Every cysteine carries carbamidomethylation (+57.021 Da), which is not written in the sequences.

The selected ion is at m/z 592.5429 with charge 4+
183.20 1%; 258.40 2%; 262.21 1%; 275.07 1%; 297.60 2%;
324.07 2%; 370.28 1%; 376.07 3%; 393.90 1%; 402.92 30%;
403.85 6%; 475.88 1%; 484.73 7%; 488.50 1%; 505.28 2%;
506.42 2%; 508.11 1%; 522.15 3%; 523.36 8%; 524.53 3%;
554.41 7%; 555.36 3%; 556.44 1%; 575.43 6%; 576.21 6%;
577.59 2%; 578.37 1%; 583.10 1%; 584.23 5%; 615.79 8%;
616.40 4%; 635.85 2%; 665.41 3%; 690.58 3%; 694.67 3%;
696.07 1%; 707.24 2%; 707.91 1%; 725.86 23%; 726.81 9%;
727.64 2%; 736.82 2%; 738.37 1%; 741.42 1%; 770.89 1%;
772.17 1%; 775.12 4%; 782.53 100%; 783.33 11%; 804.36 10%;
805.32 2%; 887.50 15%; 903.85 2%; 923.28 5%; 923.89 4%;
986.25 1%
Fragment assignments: y3 376.07, y4 523.36, y5++ 297.60, y7 804.36, y7++ 402.92, b13++ 725.86, b14++ 782.53, b16++ 887.50, b17+++ 615.79, y4 M+1 524.53, y7 M+1 805.32
Putative IDs:
- KGETFSCM[Oxidation]VGHEALPLAFTQK (confidence 0.65)
- KGDTFSCM[Oxidation]VGHE[Methyl]ALPLAFTQK (confidence 0.10)
- KGD[Methyl]TFSCM[Oxidation]VGHEALPLAFTQK (confidence 0.05)

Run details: The sample originates from Homo sapiens. Conditions of this sample: run type: fraction series; strain: OECM-1 and SCC4 cell lysate (mixed); material: antigens immunoprecipitated with salivary IgA; treatment: pull-down with pooled salivary IgA (peptide M beads); extract: SDS-PAGE in-gel tryptic digest; fraction: gel slice 08. Protein cleavage by trypsin. The fragmentation method was CID, and the measurements were made on LTQ Orbitrap XL. The fragment scans are low resolution (about ±0.5 m/z).